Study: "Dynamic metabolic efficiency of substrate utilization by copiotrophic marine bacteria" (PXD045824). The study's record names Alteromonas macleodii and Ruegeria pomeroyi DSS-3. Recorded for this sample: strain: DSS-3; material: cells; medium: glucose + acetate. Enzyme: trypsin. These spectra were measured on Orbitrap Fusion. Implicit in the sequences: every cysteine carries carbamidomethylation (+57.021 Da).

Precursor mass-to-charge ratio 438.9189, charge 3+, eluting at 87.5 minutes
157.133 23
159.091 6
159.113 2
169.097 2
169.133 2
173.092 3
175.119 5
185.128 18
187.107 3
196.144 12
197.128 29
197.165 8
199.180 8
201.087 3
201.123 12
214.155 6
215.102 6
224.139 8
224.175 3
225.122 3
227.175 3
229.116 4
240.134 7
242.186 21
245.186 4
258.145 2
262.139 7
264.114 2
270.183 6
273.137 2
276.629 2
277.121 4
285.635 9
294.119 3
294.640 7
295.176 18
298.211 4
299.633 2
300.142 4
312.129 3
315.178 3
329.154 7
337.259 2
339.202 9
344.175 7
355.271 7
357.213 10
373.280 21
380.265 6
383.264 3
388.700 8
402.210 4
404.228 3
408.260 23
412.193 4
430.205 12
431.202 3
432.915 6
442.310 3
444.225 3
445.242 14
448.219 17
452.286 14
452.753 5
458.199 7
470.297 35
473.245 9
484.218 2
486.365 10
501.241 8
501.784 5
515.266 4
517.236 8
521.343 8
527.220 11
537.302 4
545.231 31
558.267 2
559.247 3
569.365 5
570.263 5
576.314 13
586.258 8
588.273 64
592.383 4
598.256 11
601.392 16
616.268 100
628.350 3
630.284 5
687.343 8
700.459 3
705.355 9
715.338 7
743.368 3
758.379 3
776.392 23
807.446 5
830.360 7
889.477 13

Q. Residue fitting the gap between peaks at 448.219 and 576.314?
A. That is a gap of 128.095, so it matches lysine (K) (residue mass 128.095).

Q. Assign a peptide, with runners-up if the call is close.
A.
1. QLALLAEKWDK 99%

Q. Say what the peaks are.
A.
- W immonium, 159.091
- a2, 214.155
- b2-H2O, 224.139
- b2-NH3, 225.122
- y2, 262.139
- b3-H2O, 295.176
- int. LAL, 298.211
- y5-H2O++, 344.175
- y6++, 388.700
- b4-H2O, 408.260
- y3-H2O, 430.205
- precursor-H2O+++, 432.915
- int. EKW, 444.225
- y7++, 445.242
- y3, 448.219
- y8++, 501.784
- b5-H2O, 521.343
- y9++, 537.302
- int. EKWD, 559.247
- y4, 576.314
- b6-H2O, 592.383
- y5-H2O, 687.343
- y5, 705.355
- y6-H2O, 758.379
- y6, 776.392
- y7, 889.477
Probably mixed in: DGRESAVDLKLL (3+), giving y2 245.186, b3 329.154, y3 373.280, b4 458.199, y4 486.365, b5 545.231, y5 601.392, b6 616.268, y6 700.459, b7 715.338, b8 830.360